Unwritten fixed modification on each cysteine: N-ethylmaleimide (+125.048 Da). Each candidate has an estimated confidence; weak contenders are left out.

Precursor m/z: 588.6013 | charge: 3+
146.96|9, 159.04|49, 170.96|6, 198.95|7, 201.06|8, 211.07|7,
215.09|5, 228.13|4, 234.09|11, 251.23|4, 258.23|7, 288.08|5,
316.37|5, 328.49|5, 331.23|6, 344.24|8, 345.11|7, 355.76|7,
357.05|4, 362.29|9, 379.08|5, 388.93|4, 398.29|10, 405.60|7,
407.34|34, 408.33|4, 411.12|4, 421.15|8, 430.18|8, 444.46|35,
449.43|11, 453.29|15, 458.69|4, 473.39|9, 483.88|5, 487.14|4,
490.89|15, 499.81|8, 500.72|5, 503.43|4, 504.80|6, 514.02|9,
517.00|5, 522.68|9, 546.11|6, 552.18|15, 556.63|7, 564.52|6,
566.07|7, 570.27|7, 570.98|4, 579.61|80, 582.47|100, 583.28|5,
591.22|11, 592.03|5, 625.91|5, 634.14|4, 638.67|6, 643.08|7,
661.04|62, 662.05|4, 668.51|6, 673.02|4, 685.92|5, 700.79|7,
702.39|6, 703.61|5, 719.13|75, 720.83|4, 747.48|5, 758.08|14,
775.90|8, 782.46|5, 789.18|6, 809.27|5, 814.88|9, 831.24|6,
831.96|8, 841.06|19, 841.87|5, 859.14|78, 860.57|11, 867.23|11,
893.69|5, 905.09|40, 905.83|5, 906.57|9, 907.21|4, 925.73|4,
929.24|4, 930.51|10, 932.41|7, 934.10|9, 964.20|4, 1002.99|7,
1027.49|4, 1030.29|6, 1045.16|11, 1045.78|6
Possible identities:
1. MREEDPTWEVEQSK [0.99]
Mods: none | Formula: C74H114N20O28S | Error: -0.6 ppm | Bonds covered: 9 of 13 | Residues the ladder does not order: M1-R2, E9-V10, E11-Q12
Fragment ions:
146.96,y1
159.04,Imm-W
234.09,y2
288.08,b2
430.18,b7 2+
453.29,y7 2+
490.89,y4
514.02,b8-H2O 2+
546.11,b4
552.18,y9 2+
582.47,precursor-H2O 3+
661.04,b5
662.05,b5 13C
719.13,y6
758.08,b6
841.06,b7-H2O
841.87,b7-H2O 13C
859.14,b7
905.09,y7
1045.16,b8

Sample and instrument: Proteins were digested with trypsin. Instrument and fragmentation method: Orbitrap Fusion Lumos, HCD. Fragments were measured at unit resolution, so match them within 0.5 m/z.